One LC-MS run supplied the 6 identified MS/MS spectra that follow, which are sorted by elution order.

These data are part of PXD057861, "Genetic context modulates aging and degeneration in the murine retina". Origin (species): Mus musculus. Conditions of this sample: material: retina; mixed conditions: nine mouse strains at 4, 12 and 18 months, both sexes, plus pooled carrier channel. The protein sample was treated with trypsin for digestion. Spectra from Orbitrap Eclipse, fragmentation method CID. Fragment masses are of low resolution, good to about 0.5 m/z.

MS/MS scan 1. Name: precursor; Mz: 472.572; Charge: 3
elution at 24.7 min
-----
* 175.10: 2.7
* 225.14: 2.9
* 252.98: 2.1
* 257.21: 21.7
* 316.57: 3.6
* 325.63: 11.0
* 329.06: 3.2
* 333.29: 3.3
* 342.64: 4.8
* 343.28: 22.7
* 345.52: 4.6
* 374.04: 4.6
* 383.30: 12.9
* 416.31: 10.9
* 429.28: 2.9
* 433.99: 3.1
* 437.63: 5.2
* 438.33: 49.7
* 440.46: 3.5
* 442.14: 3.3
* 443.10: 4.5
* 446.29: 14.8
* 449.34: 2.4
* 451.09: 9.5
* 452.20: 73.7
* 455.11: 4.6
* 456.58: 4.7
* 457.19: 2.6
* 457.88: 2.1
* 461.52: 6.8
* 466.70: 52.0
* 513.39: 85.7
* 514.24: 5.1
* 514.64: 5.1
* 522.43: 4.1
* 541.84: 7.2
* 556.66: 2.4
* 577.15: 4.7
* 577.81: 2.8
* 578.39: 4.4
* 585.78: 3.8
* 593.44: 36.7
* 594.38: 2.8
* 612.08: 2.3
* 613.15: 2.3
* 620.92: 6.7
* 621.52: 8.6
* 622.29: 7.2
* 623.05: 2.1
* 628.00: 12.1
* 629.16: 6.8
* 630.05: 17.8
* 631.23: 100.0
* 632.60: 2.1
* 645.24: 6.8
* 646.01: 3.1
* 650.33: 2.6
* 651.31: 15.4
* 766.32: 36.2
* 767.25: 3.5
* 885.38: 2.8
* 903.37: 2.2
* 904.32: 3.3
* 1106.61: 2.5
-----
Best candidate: [TMTpro]-C[Carbamidomethyl]GEDHPAVAR
Match confidence: firm
Peak identities:
-----
* 175.10: 2.7 <y1+>
* 225.14: 2.9 <n/a>
* 252.98: 2.1 <n/a>
* 257.21: 21.7 <y5++>
* 316.57: 3.6 <n/a>
* 325.63: 11.0 <y6++>
* 329.06: 3.2 <n/a>
* 333.29: 3.3 <n/a>
* 342.64: 4.8 <n/a>
* 343.28: 22.7 <n/a>
* 345.52: 4.6 <n/a>
* 374.04: 4.6 <n/a>
* 383.30: 12.9 <y7++>
* 416.31: 10.9 <y4+>
* 429.28: 2.9 <n/a>
* 433.99: 3.1 <n/a>
* 437.63: 5.2 <n/a>
* 438.33: 49.7 <n/a>
* 440.46: 3.5 <n/a>
* 442.14: 3.3 <n/a>
* 443.10: 4.5 <n/a>
* 446.29: 14.8 <n/a>
* 449.34: 2.4 <n/a>
* 451.09: 9.5 <n/a>
* 452.20: 73.7 <b5++>
* 455.11: 4.6 <n/a>
* 456.58: 4.7 <n/a>
* 457.19: 2.6 <n/a>
* 457.88: 2.1 <n/a>
* 461.52: 6.8 <n/a>
* 466.70: 52.0 <precursor-H2O+++>
* 513.39: 85.7 <y5+>
* 514.24: 5.1 <y5+ isotope>
* 514.64: 5.1 <n/a>
* 522.43: 4.1 <b2+>
* 541.84: 7.2 <n/a>
* 556.66: 2.4 <n/a>
* 577.15: 4.7 <n/a>
* 577.81: 2.8 <n/a>
* 578.39: 4.4 <n/a>
* 585.78: 3.8 <b8++>
* 593.44: 36.7 <n/a>
* 594.38: 2.8 <n/a>
* 612.08: 2.3 <n/a>
* 613.15: 2.3 <n/a>
* 620.92: 6.7 <n/a>
* 621.52: 8.6 <b9++>
* 622.29: 7.2 <n/a>
* 623.05: 2.1 <n/a>
* 628.00: 12.1 <n/a>
* 629.16: 6.8 <n/a>
* 630.05: 17.8 <n/a>
* 631.23: 100.0 <n/a>
* 632.60: 2.1 <n/a>
* 645.24: 6.8 <n/a>
* 646.01: 3.1 <n/a>
* 650.33: 2.6 <y6+>
* 651.31: 15.4 <b3+>
* 766.32: 36.2 <b4+>
* 767.25: 3.5 <b4+ isotope>
* 885.38: 2.8 <n/a>
* 903.37: 2.2 <b5+>
* 904.32: 3.3 <n/a>
* 1106.61: 2.5 <n/a>
-----

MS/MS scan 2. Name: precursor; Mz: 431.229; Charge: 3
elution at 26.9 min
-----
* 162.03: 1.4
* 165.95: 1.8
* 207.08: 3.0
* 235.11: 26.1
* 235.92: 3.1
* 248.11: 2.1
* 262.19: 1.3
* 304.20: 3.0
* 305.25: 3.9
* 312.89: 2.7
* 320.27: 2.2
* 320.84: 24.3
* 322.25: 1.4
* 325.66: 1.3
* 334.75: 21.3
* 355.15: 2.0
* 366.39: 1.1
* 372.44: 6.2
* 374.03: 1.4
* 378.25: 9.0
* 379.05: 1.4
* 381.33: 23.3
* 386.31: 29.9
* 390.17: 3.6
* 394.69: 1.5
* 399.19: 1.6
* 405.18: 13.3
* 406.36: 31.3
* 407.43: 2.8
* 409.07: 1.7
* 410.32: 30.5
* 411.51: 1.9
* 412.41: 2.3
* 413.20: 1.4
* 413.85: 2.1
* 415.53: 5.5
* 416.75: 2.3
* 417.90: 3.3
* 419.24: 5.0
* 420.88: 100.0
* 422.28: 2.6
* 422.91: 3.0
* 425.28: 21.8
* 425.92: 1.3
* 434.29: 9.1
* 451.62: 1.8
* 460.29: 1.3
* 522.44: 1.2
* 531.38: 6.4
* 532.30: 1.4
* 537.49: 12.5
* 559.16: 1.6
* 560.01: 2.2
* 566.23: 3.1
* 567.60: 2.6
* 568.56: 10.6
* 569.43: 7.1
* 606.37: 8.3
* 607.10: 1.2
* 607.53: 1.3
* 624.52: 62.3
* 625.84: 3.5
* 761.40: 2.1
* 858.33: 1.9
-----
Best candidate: [TMTpro]-EPHSFQSR
Match confidence: firm
Peak identities:
-----
* 162.03: 1.4 <n/a>
* 165.95: 1.8 <n/a>
* 207.08: 3.0 <n/a>
* 235.11: 26.1 <n/a>
* 235.92: 3.1 <n/a>
* 248.11: 2.1 <n/a>
* 262.19: 1.3 <n/a>
* 304.20: 3.0 <n/a>
* 305.25: 3.9 <n/a>
* 312.89: 2.7 <y5++>
* 320.27: 2.2 <n/a>
* 320.84: 24.3 <n/a>
* 322.25: 1.4 <n/a>
* 325.66: 1.3 <n/a>
* 334.75: 21.3 <b3++>
* 355.15: 2.0 <n/a>
* 366.39: 1.1 <n/a>
* 372.44: 6.2 <n/a>
* 374.03: 1.4 <n/a>
* 378.25: 9.0 <b4++>
* 379.05: 1.4 <n/a>
* 381.33: 23.3 <y6++>
* 386.31: 29.9 <n/a>
* 390.17: 3.6 <y3+>
* 394.69: 1.5 <n/a>
* 399.19: 1.6 <n/a>
* 405.18: 13.3 <n/a>
* 406.36: 31.3 <a1+>
* 407.43: 2.8 <n/a>
* 409.07: 1.7 <n/a>
* 410.32: 30.5 <n/a>
* 411.51: 1.9 <n/a>
* 412.41: 2.3 <n/a>
* 413.20: 1.4 <n/a>
* 413.85: 2.1 <n/a>
* 415.53: 5.5 <n/a>
* 416.75: 2.3 <n/a>
* 417.90: 3.3 <n/a>
* 419.24: 5.0 <n/a>
* 420.88: 100.0 <y7-H2O++>
* 422.28: 2.6 <n/a>
* 422.91: 3.0 <n/a>
* 425.28: 21.8 <precursor-H2O+++>
* 425.92: 1.3 <n/a>
* 434.29: 9.1 <b1+>
* 451.62: 1.8 <n/a>
* 460.29: 1.3 <n/a>
* 522.44: 1.2 <n/a>
* 531.38: 6.4 <b2+>
* 532.30: 1.4 <b2+ isotope>
* 537.49: 12.5 <y4+>
* 559.16: 1.6 <n/a>
* 560.01: 2.2 <n/a>
* 566.23: 3.1 <n/a>
* 567.60: 2.6 <n/a>
* 568.56: 10.6 <n/a>
* 569.43: 7.1 <n/a>
* 606.37: 8.3 <y5-H2O+>
* 607.10: 1.2 <n/a>
* 607.53: 1.3 <n/a>
* 624.52: 62.3 <y5+>
* 625.84: 3.5 <n/a>
* 761.40: 2.1 <y6+>
* 858.33: 1.9 <n/a>
-----

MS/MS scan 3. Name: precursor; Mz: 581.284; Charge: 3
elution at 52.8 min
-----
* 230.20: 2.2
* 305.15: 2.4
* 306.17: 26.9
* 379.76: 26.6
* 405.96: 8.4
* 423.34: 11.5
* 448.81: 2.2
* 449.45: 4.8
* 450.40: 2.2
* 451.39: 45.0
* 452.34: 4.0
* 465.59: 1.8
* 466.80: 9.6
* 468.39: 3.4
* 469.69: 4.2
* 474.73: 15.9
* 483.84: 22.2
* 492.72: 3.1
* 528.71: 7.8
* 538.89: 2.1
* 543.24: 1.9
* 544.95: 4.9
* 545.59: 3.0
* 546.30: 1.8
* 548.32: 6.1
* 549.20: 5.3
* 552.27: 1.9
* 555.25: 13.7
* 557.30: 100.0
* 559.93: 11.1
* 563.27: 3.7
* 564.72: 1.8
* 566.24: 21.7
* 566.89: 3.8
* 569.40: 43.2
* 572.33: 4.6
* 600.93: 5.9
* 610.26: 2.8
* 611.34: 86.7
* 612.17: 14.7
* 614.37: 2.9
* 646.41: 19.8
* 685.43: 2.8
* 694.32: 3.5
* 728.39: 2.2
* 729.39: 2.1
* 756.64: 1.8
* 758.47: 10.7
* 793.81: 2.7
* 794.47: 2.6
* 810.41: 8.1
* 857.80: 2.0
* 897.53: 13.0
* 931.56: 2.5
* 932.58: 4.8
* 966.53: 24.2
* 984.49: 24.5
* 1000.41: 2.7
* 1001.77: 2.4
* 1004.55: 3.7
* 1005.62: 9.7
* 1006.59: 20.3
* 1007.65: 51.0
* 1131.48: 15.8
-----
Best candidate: [TMTpro]-TC[Carbamidomethyl]DESSFC[Carbamidomethyl]K[TMTpro]
Match confidence: firm
Peak identities:
-----
* 230.20: 2.2 <n/a>
* 305.15: 2.4 <n/a>
* 306.17: 26.9 <y2++>
* 379.76: 26.6 <y3++>
* 405.96: 8.4 <b4++>
* 423.34: 11.5 <y4++>
* 448.81: 2.2 <n/a>
* 449.45: 4.8 <b5++>
* 450.40: 2.2 <n/a>
* 451.39: 45.0 <y1+>
* 452.34: 4.0 <y1+ isotope>
* 465.59: 1.8 <n/a>
* 466.80: 9.6 <y5++>
* 468.39: 3.4 <n/a>
* 469.69: 4.2 <n/a>
* 474.73: 15.9 <n/a>
* 483.84: 22.2 <b6-H2O++>
* 492.72: 3.1 <b6++>
* 528.71: 7.8 <n/a>
* 538.89: 2.1 <n/a>
* 543.24: 1.9 <n/a>
* 544.95: 4.9 <n/a>
* 545.59: 3.0 <n/a>
* 546.30: 1.8 <n/a>
* 548.32: 6.1 <b2-H2O+>
* 549.20: 5.3 <n/a>
* 552.27: 1.9 <n/a>
* 555.25: 13.7 <n/a>
* 557.30: 100.0 <b7-H2O++>
* 559.93: 11.1 <n/a>
* 563.27: 3.7 <n/a>
* 564.72: 1.8 <n/a>
* 566.24: 21.7 <b2+ or b7++>
* 566.89: 3.8 <n/a>
* 569.40: 43.2 <n/a>
* 572.33: 4.6 <n/a>
* 600.93: 5.9 <n/a>
* 610.26: 2.8 <n/a>
* 611.34: 86.7 <y2+>
* 612.17: 14.7 <y2+ isotope>
* 614.37: 2.9 <n/a>
* 646.41: 19.8 <b8++>
* 685.43: 2.8 <n/a>
* 694.32: 3.5 <n/a>
* 728.39: 2.2 <n/a>
* 729.39: 2.1 <n/a>
* 756.64: 1.8 <n/a>
* 758.47: 10.7 <y3+>
* 793.81: 2.7 <n/a>
* 794.47: 2.6 <n/a>
* 810.41: 8.1 <b4+>
* 857.80: 2.0 <n/a>
* 897.53: 13.0 <b5+>
* 931.56: 2.5 <n/a>
* 932.58: 4.8 <y5+>
* 966.53: 24.2 <b6-H2O+>
* 984.49: 24.5 <b6+>
* 1000.41: 2.7 <n/a>
* 1001.77: 2.4 <n/a>
* 1004.55: 3.7 <n/a>
* 1005.62: 9.7 <n/a>
* 1006.59: 20.3 <n/a>
* 1007.65: 51.0 <n/a>
* 1131.48: 15.8 <b7+>
-----

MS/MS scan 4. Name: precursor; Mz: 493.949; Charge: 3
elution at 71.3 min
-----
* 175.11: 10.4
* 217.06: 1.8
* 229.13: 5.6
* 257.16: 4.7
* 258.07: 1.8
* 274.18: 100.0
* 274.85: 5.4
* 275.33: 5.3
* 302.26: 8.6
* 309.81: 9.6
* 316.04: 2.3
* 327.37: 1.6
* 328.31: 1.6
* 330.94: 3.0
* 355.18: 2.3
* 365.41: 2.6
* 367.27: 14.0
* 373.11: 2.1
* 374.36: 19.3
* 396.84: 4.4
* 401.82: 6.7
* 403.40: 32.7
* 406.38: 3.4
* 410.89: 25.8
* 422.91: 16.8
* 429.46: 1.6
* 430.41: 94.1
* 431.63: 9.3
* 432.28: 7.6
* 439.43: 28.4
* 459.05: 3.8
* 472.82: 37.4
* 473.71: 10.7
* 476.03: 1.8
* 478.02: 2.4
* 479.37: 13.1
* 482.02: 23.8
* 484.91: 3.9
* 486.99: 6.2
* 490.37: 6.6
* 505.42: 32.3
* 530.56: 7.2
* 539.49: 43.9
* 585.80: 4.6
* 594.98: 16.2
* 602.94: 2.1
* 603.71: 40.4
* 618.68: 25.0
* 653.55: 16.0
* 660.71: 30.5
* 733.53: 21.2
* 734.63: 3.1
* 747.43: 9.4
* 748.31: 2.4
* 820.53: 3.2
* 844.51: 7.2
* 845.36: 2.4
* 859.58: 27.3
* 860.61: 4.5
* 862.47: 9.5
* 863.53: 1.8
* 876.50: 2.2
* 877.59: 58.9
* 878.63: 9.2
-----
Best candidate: [TMTpro]-TVLDSGISEVR
Match confidence: firm
Peak identities:
-----
* 175.11: 10.4 <y1+>
* 217.06: 1.8 <n/a>
* 229.13: 5.6 <n/a>
* 257.16: 4.7 <n/a>
* 258.07: 1.8 <n/a>
* 274.18: 100.0 <y2+>
* 274.85: 5.4 <n/a>
* 275.33: 5.3 <n/a>
* 302.26: 8.6 <y5++>
* 309.81: 9.6 <b3++>
* 316.04: 2.3 <n/a>
* 327.37: 1.6 <n/a>
* 328.31: 1.6 <n/a>
* 330.94: 3.0 <y6++>
* 355.18: 2.3 <n/a>
* 365.41: 2.6 <n/a>
* 367.27: 14.0 <n/a>
* 373.11: 2.1 <n/a>
* 374.36: 19.3 <y7++>
* 396.84: 4.4 <n/a>
* 401.82: 6.7 <n/a>
* 403.40: 32.7 <y3+>
* 406.38: 3.4 <b1+>
* 410.89: 25.8 <b5++>
* 422.91: 16.8 <y8-H2O++>
* 429.46: 1.6 <n/a>
* 430.41: 94.1 <b6-H2O++>
* 431.63: 9.3 <n/a>
* 432.28: 7.6 <n/a>
* 439.43: 28.4 <b6++>
* 459.05: 3.8 <n/a>
* 472.82: 37.4 <n/a>
* 473.71: 10.7 <n/a>
* 476.03: 1.8 <n/a>
* 478.02: 2.4 <n/a>
* 479.37: 13.1 <y9-H2O++>
* 482.02: 23.8 <n/a>
* 484.91: 3.9 <n/a>
* 486.99: 6.2 <n/a>
* 490.37: 6.6 <y4+>
* 505.42: 32.3 <b2+>
* 530.56: 7.2 <n/a>
* 539.49: 43.9 <b8++>
* 585.80: 4.6 <n/a>
* 594.98: 16.2 <b9-H2O++>
* 602.94: 2.1 <n/a>
* 603.71: 40.4 <b9++ or y5+>
* 618.68: 25.0 <b3+>
* 653.55: 16.0 <b10++>
* 660.71: 30.5 <y6+>
* 733.53: 21.2 <b4+>
* 734.63: 3.1 <b4+ isotope>
* 747.43: 9.4 <y7+>
* 748.31: 2.4 <y7+ isotope>
* 820.53: 3.2 <b5+>
* 844.51: 7.2 <y8-H2O+>
* 845.36: 2.4 <y8-H2O+ isotope>
* 859.58: 27.3 <b6-H2O+>
* 860.61: 4.5 <b6-H2O+ isotope>
* 862.47: 9.5 <y8+>
* 863.53: 1.8 <y8+ isotope>
* 876.50: 2.2 <n/a>
* 877.59: 58.9 <b6+>
* 878.63: 9.2 <b6+ isotope>
-----

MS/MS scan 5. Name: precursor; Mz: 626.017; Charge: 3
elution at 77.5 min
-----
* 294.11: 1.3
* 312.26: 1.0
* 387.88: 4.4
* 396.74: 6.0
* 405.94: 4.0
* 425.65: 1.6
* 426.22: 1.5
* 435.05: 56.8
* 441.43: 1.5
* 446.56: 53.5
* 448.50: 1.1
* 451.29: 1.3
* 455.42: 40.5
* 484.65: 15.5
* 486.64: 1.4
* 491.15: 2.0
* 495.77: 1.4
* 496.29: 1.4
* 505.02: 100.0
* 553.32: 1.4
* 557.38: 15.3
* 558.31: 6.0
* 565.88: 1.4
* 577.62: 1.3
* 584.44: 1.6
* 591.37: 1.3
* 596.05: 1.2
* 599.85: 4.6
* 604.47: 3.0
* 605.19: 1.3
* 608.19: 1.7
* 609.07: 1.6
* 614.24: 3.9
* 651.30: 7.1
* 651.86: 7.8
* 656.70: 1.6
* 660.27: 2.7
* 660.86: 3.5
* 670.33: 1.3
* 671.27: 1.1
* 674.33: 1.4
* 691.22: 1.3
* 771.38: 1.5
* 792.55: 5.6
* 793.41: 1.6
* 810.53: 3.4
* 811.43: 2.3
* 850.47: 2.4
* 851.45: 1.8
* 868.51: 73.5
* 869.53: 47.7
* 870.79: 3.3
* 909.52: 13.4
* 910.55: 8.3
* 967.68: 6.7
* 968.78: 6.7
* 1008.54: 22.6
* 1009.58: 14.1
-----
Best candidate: [TMTpro]-TESSTVVPTLPGEVR
Match confidence: firm
Peak identities:
-----
* 294.11: 1.3 <n/a>
* 312.26: 1.0 <n/a>
* 387.88: 4.4 <n/a>
* 396.74: 6.0 <n/a>
* 405.94: 4.0 <n/a>
* 425.65: 1.6 <n/a>
* 426.22: 1.5 <n/a>
* 435.05: 56.8 <y8++>
* 441.43: 1.5 <n/a>
* 446.56: 53.5 <n/a>
* 448.50: 1.1 <n/a>
* 451.29: 1.3 <n/a>
* 455.42: 40.5 <b6++>
* 484.65: 15.5 <y9++>
* 486.64: 1.4 <n/a>
* 491.15: 2.0 <n/a>
* 495.77: 1.4 <n/a>
* 496.29: 1.4 <n/a>
* 505.02: 100.0 <b7++>
* 553.32: 1.4 <n/a>
* 557.38: 15.3 <y5+>
* 558.31: 6.0 <y5+ isotope>
* 565.88: 1.4 <n/a>
* 577.62: 1.3 <n/a>
* 584.44: 1.6 <n/a>
* 591.37: 1.3 <n/a>
* 596.05: 1.2 <n/a>
* 599.85: 4.6 <n/a>
* 604.47: 3.0 <n/a>
* 605.19: 1.3 <n/a>
* 608.19: 1.7 <n/a>
* 609.07: 1.6 <n/a>
* 614.24: 3.9 <n/a>
* 651.30: 7.1 <n/a>
* 651.86: 7.8 <n/a>
* 656.70: 1.6 <n/a>
* 660.27: 2.7 <n/a>
* 660.86: 3.5 <n/a>
* 670.33: 1.3 <n/a>
* 671.27: 1.1 <n/a>
* 674.33: 1.4 <n/a>
* 691.22: 1.3 <n/a>
* 771.38: 1.5 <n/a>
* 792.55: 5.6 <n/a>
* 793.41: 1.6 <n/a>
* 810.53: 3.4 <b5+>
* 811.43: 2.3 <n/a>
* 850.47: 2.4 <y8-H2O+>
* 851.45: 1.8 <n/a>
* 868.51: 73.5 <y8+>
* 869.53: 47.7 <y8+ isotope>
* 870.79: 3.3 <n/a>
* 909.52: 13.4 <b6+>
* 910.55: 8.3 <b6+ isotope>
* 967.68: 6.7 <y9+>
* 968.78: 6.7 <n/a>
* 1008.54: 22.6 <b7+>
* 1009.58: 14.1 <b7+ isotope>
-----

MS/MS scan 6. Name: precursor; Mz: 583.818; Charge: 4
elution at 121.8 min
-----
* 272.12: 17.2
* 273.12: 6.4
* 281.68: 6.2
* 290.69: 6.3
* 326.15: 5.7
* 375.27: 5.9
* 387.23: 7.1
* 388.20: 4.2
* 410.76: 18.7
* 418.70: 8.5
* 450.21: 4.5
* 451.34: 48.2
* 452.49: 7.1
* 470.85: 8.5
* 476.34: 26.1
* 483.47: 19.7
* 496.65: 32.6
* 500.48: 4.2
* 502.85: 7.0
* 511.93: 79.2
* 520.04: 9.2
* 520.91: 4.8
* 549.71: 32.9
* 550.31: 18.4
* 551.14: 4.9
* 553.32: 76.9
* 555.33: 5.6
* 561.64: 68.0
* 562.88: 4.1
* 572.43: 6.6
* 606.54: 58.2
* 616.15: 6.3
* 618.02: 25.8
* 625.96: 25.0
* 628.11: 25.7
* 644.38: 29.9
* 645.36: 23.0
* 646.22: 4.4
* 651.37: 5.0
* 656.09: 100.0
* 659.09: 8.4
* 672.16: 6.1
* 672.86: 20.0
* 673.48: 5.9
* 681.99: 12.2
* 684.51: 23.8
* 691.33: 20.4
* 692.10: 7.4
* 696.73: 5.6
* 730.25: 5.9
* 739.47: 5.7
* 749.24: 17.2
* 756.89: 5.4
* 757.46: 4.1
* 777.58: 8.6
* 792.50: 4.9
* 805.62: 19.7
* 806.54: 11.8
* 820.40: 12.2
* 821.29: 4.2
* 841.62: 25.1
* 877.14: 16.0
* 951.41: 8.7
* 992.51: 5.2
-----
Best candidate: [TMTpro]-EFPAAMFLVGEGGAAEK[TMTpro]
Match confidence: firm
Peak identities:
-----
* 272.12: 17.2 <n/a>
* 273.12: 6.4 <n/a>
* 281.68: 6.2 <n/a>
* 290.69: 6.3 <y2++>
* 326.15: 5.7 <n/a>
* 375.27: 5.9 <n/a>
* 387.23: 7.1 <n/a>
* 388.20: 4.2 <n/a>
* 410.76: 18.7 <n/a>
* 418.70: 8.5 <y6++>
* 450.21: 4.5 <n/a>
* 451.34: 48.2 <y1+>
* 452.49: 7.1 <y1+ isotope>
* 470.85: 8.5 <n/a>
* 476.34: 26.1 <n/a>
* 483.47: 19.7 <y7++>
* 496.65: 32.6 <n/a>
* 500.48: 4.2 <n/a>
* 502.85: 7.0 <n/a>
* 511.93: 79.2 <y8++>
* 520.04: 9.2 <n/a>
* 520.91: 4.8 <n/a>
* 549.71: 32.9 <n/a>
* 550.31: 18.4 <n/a>
* 551.14: 4.9 <n/a>
* 553.32: 76.9 <a2+>
* 555.33: 5.6 <n/a>
* 561.64: 68.0 <y9++>
* 562.88: 4.1 <n/a>
* 572.43: 6.6 <n/a>
* 606.54: 58.2 <b8++>
* 616.15: 6.3 <n/a>
* 618.02: 25.8 <y10++>
* 625.96: 25.0 <n/a>
* 628.11: 25.7 <n/a>
* 644.38: 29.9 <n/a>
* 645.36: 23.0 <n/a>
* 646.22: 4.4 <n/a>
* 651.37: 5.0 <y3+>
* 656.09: 100.0 <b9++>
* 659.09: 8.4 <n/a>
* 672.16: 6.1 <n/a>
* 672.86: 20.0 <n/a>
* 673.48: 5.9 <n/a>
* 681.99: 12.2 <n/a>
* 684.51: 23.8 <b10++>
* 691.33: 20.4 <y11++>
* 692.10: 7.4 <n/a>
* 696.73: 5.6 <n/a>
* 730.25: 5.9 <n/a>
* 739.47: 5.7 <n/a>
* 749.24: 17.2 <b11++ or b4+>
* 756.89: 5.4 <y12++>
* 757.46: 4.1 <n/a>
* 777.58: 8.6 <b12++>
* 792.50: 4.9 <n/a>
* 805.62: 19.7 <n/a>
* 806.54: 11.8 <n/a>
* 820.40: 12.2 <b5+>
* 821.29: 4.2 <b5+ isotope>
* 841.62: 25.1 <b14++>
* 877.14: 16.0 <b15++>
* 951.41: 8.7 <b6+>
* 992.51: 5.2 <n/a>
-----